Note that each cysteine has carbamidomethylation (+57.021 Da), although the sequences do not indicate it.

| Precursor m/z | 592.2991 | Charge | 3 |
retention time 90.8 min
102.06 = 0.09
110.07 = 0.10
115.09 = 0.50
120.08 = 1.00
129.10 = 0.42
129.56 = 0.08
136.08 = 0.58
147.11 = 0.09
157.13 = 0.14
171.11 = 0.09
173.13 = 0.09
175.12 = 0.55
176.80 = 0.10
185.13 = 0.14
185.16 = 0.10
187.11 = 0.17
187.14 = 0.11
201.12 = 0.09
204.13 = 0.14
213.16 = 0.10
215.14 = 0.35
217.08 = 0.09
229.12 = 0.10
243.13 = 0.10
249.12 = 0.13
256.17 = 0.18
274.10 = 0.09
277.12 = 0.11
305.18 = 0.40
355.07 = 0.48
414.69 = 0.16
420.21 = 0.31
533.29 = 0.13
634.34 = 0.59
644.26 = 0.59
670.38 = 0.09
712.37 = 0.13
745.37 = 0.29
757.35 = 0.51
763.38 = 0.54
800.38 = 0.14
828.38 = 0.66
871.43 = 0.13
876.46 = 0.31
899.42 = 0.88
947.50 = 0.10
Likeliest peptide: ERNDELAALETLDTGK
Confidence: high, 99%
Lower-ranked matches: none
Explained intensity: 66%
Order not fixed by the main ion series: E1-R2, N3-E5
Assignments: 102.06 (a1) | 129.10 (y1-18) | 147.11 (y1) | 157.13 (int. LA-28) | 185.13 (int. LA) | 187.11 (y2-17) | 187.14 (int. TL-28) | 201.12 (int. LD-28) | 204.13 (y2) | 215.14 (int. TL) | 217.08 (int. DT) | 229.12 (int. LD) | 243.13 (int. EL) | 256.17 (int. LAA) | 274.10 (int. DTG) | 305.18 (y3) | 414.69 (b7^2) | 420.21 (y4) | 533.29 (y5) | 634.34 (y6) | 644.26 (b5) | 745.37 (y14^2) | 757.35 (b6) | 763.38 (y7) | 800.38 (a7) | 828.38 (b7) | 871.43 (a8) | 876.46 (y8) | 899.42 (b8) | 947.50 (y9)

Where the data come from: The protein sample was treated with trypsin for digestion. Spectra from Q Exactive HF.